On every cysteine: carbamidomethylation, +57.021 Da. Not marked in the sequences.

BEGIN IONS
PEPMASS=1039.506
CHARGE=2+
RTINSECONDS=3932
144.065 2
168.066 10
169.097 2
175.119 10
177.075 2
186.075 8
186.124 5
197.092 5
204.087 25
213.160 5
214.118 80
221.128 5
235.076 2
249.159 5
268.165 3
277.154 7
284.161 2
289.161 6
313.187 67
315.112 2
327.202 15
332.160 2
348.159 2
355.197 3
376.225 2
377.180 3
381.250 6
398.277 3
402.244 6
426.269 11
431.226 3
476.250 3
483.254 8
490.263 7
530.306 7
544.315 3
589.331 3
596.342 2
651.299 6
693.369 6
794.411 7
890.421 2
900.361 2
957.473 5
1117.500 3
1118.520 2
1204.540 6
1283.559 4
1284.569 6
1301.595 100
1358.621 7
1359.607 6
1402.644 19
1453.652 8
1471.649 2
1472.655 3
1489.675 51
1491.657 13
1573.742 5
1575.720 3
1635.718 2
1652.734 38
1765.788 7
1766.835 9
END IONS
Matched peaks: y1 +R (175.119), y2 +N (289.161), y3 +L (402.244), y4 +Q (530.306), y5 +Y (693.369), y6 +T (794.411), y7 +Y (957.473), y8 +C (1117.500), y9 +S (1204.540), y10 +P (1301.595), y10^2+ (651.299), y11 +T (1402.644), y12 +S (1489.675), y13 +Y (1652.734), y14 +L (1765.788), b2 +VN (214.118), b3 +V (313.187), b4 +L (426.269), b5 +Y (589.331), b11 (1284.569), y10-18 (1283.559), y12-18 (1471.649), y12-17 (1472.655), y13-17 (1635.718), b2-17 (197.092), a2 (186.124), a4 (398.277), int. VL (213.160), int. LY-28 (249.159), int. LY (277.154), int. NVL (327.202), int. VLY (376.225), int. NVLY (490.263)
Ranking:
1) VNVLYSTPSCYTYQLNR: 99%
PTMs: only the fixed ones
Calculated mass: 2076.9939 Da
Intensity explained: 77%
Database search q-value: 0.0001
From protein: alpha-mannosidase (DPMN_035724, A0A9D4M9P2)
Residues: 643-659
Precursor neutral mass: 2076.997 Da

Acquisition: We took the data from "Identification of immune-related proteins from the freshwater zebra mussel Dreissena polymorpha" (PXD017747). Sample origin: Dreissena polymorpha. The peptides result from digestion with trypsin. Instrument used: Q Exactive HF.